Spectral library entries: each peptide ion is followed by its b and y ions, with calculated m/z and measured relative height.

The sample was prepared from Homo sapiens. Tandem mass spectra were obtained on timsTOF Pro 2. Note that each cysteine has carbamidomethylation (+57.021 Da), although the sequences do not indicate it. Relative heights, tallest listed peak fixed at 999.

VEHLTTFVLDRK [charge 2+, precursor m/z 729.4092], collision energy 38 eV
366.18=991 = b3;
418.24=711 = y3;
479.26=533 = b4;
531.32=719 = y4;
580.31=567 = b5;
630.39=356 = y5;
681.36=533 = b6;
777.46=626 = y6;
878.51=372 = y7;
927.49=677 = b8;
979.56=567 = y8;
1040.58=999 = b9;
1092.64=770 = y9;
1155.60=694 = b10;
1229.70=195 = y10;
1358.74=415 = y11

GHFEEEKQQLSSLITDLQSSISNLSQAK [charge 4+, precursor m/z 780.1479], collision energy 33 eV
433.24=358 = y4;
517.78=758 = y10^2+;
546.32=316 = y5;
557.25=674 = b9^2+;
660.37=658 = y6;
729.28=433 = b6;
747.40=691 = y7;
757.37=733 = b13^2+;
813.91=941 = b14^2+;
857.38=433 = b7;
860.48=932 = y8;
921.95=633 = b16^2+;
947.52=166 = y9;
1034.55=200 = y10;
1042.52=999 = b18^2+;
1162.61=749 = y11;
1386.69=75 = b25^2+;
1390.72=458 = y13;
1626.81=541 = b14

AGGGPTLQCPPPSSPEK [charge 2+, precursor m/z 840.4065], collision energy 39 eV
340.16=444 = b5;
373.21=530 = y3;
441.21=765 = b6;
460.24=413 = y4;
547.27=530 = y5;
554.29=555 = b7;
644.32=419 = y6;
682.35=567 = b8;
741.38=278 = y7;
838.43=999 = y8;
842.38=734 = b9;
998.46=216 = y9;
1126.52=308 = y10;
1220.57=117 = b13;
1239.60=469 = y11;
1307.60=55 = b14

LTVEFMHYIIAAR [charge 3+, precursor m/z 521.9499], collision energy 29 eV
422.25=486 = y7^2+;
430.28=287 = y4;
443.25=315 = b4;
543.36=381 = y5;
561.30=536 = y9^2+;
625.82=999 = y10^2+;
675.36=834 = y11^2+;
706.42=215 = y6;
725.88=469 = y12^2+;
843.48=430 = y7;
974.52=491 = y8;
1121.59=237 = y9;
1250.64=226 = y10

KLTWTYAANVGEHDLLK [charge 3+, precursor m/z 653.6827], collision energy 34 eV
260.20=999 = y2;
343.23=573 = b3;
406.22=494 = y7^2+;
432.73=147 = b7^2+;
455.75=610 = y8^2+;
488.31=237 = y4;
512.77=405 = y9^2+;
529.31=263 = b4;
548.29=631 = y10^2+;
625.37=484 = y5;
630.36=536 = b5;
665.34=331 = y12^2+;
754.41=289 = y6;
793.42=558 = b6;
793.88=300 = b14^2+;
808.91=458 = y14^2+;
811.43=562 = y7;
850.43=689 = b15^2+;
859.43=337 = y15^2+;
864.46=268 = b7;
906.97=431 = b16^2+;
910.50=284 = y8;
915.97=515 = y16^2+;
935.50=326 = b8;
1024.54=762 = y9;
1049.54=541 = b9;
1095.58=426 = y10;
1148.61=258 = b10;
1334.67=463 = b12

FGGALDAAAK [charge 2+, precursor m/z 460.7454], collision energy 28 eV
205.10=516 = b2;
262.12=346 = b3;
289.19=296 = y3;
333.16=160 = b4;
360.22=330 = y4;
475.25=246 = y5;
561.27=296 = b6;
588.34=206 = y6;
632.30=176 = b7;
659.37=403 = y7;
716.39=323 = y8;
773.42=999 = y9

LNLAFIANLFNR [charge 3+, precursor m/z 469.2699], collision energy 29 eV
228.13=412 = b2;
289.16=758 = y2;
332.18=401 = y5^2+;
341.22=423 = b3;
412.26=593 = b4;
436.23=412 = y3;
549.31=604 = y4;
559.32=384 = b5;
663.36=626 = y5;
672.41=478 = b6;
734.39=999 = y6;
847.48=511 = y7;
994.55=340 = y8

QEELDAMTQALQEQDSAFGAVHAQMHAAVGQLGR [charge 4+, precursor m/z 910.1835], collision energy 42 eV
387.15=484 = b3;
454.76=734 = y9^2+;
530.30=318 = y5;
584.31=666 = y11^2+;
615.26=394 = b5;
619.82=704 = y12^2+;
686.30=598 = b6;
688.35=674 = y13^2+;
700.41=590 = y7;
771.45=583 = y8;
817.34=674 = b7;
875.45=431 = y17^2+;
910.97=605 = y18^2+;
918.39=272 = b8;
954.49=999 = y19^2+;
1012.00=462 = y20^2+;
1046.45=333 = b9;
1076.03=431 = y21^2+;
1117.48=469 = b10;
1140.55=802 = y22^2+;
1167.61=628 = y11;
1204.58=704 = y23^2+;
1230.57=272 = b11;
1375.70=68 = y13

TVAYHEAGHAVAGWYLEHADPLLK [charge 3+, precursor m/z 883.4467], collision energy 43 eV
260.20=589 = y2;
470.33=215 = y4;
519.24=353 = b10^2+;
568.78=353 = b11^2+;
572.28=394 = b5;
585.36=246 = y5;
599.83=410 = y10^2+;
604.30=559 = b12^2+;
632.81=492 = b13^2+;
656.40=297 = y6;
701.33=318 = b6;
725.85=528 = b14^2+;
756.90=292 = y13^2+;
772.36=169 = b7;
793.46=425 = y7;
806.43=492 = y14^2+;
807.38=389 = b15^2+;
829.38=271 = b8;
922.50=97 = y8;
928.44=384 = b17^2+;
974.51=328 = y18^2+;
1035.58=118 = y9;
1039.03=256 = y19^2+;
1090.00=999 = b20^2+;
1107.56=543 = y20^2+;
1136.55=277 = b11;
1195.07=230 = b22^2+;
1198.65=236 = y10;
1207.59=338 = b12;
1251.61=149 = b23^2+;
1264.61=297 = b13;
1441.75=108 = y12